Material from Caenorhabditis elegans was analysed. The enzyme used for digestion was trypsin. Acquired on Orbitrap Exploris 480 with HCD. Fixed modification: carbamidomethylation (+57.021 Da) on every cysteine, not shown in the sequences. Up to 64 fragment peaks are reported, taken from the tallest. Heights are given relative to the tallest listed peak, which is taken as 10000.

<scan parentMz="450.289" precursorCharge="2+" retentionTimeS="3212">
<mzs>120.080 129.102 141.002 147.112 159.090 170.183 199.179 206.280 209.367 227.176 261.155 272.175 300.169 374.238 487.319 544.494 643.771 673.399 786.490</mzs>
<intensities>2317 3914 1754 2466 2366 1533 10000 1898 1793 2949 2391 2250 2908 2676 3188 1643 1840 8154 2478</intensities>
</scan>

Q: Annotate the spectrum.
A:
147.112	y1
261.155	y2
374.238	y3
487.319	y4
673.399	y5
786.490	y6
227.176	b2
129.102	y1-H2O
199.179	a2
272.175	int(LW-CO)
300.169	int(LW)
159.090	imm W

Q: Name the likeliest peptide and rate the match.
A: LLWLLNK 0.99

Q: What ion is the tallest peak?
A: The m/z 199.179 peak is a2, meaning the first 2 residues (LL), charge 1+, minus CO.